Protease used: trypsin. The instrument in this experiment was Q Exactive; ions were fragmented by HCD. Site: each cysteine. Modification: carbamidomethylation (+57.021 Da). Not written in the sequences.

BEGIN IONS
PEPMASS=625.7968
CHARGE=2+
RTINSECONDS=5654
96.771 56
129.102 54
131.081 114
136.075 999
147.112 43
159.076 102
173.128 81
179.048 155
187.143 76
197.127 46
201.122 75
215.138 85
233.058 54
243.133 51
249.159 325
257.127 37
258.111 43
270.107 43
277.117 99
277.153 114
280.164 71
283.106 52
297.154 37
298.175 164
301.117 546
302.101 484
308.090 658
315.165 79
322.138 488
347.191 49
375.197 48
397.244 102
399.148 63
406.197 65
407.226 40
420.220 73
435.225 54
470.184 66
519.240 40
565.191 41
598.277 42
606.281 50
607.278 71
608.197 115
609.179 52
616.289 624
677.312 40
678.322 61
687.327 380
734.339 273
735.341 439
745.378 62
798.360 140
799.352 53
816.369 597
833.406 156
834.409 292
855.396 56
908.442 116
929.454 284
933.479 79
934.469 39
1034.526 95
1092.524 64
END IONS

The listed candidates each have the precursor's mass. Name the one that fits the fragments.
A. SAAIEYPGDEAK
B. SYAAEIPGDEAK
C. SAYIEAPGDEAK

Best fit: C

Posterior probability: 99%
Fragment assignments:
- 129.102: y1-H2O
- 131.081: a2
- 136.075: imm. Y
- 147.112: y1
- 159.076: b2
- 201.122: y2-NH3
- 215.138: int. IE-CO
- 243.133: int. IE
- 249.159: int. YI-CO
- 270.107: int. PGD
- 277.153: int. YI
- 322.138: b3
- 347.191: y3
- 399.148: int. PGDE
- 406.197: int. YIE
- 407.226: a4
- 435.225: b4
- 470.184: int. PGDEA
- 519.240: y5
- 598.277: y6-H2O
- 616.289: y6
- 687.327: y7
- 798.360: y8-H2O
- 816.369: y8
- 929.454: y9
- 1092.524: y10